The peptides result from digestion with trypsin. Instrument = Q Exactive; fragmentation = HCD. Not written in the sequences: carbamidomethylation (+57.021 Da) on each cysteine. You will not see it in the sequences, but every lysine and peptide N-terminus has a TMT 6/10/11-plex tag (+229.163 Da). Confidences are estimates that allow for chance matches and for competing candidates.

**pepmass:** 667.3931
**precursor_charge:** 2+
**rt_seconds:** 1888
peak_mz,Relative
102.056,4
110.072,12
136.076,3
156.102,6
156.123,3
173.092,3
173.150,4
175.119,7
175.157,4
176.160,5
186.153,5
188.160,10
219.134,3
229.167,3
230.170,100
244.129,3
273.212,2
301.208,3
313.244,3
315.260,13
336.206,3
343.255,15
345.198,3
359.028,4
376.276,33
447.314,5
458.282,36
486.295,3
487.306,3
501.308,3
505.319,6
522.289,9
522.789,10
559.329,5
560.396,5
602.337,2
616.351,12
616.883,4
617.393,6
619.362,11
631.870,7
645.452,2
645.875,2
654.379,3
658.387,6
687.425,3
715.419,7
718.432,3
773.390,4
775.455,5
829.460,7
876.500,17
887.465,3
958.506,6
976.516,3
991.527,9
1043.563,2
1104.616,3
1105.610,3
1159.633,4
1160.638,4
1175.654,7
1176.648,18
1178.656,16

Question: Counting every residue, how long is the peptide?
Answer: 8 residues long.

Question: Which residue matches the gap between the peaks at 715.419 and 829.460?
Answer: The gap is 114.041, which matches asparagine (N), residue mass 114.043.

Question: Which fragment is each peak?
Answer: 102.06 Imm-E, 230.17 tag ion, 315.26 a1, 343.26 b1, 376.28 y1, 458.28 b2, 487.31 y2-H2O, 505.32 y2, 559.33 b3, 602.34 y3-NH3, 616.35 b4, 619.36 y3, 658.39 parent-H2O^2+, 687.43 a5, 715.42 b5, 718.43 y4, 775.46 y5, 829.46 b6, 876.50 y6, 958.51 b7, 991.53 y7

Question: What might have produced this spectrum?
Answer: IDTGVNEK
Estimated confidence: 99%
Competing matches: none found

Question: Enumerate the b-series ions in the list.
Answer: b1, b2, b3, b4, b5, b6 and b7.

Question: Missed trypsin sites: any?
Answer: No missed cleavages.

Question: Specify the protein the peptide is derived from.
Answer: Pericentriolar material 1 protein (Pcm1, Q9R0L6), residues 720 to 727.

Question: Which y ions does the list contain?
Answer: y1, y2, y3, y4, y5, y6 and y7.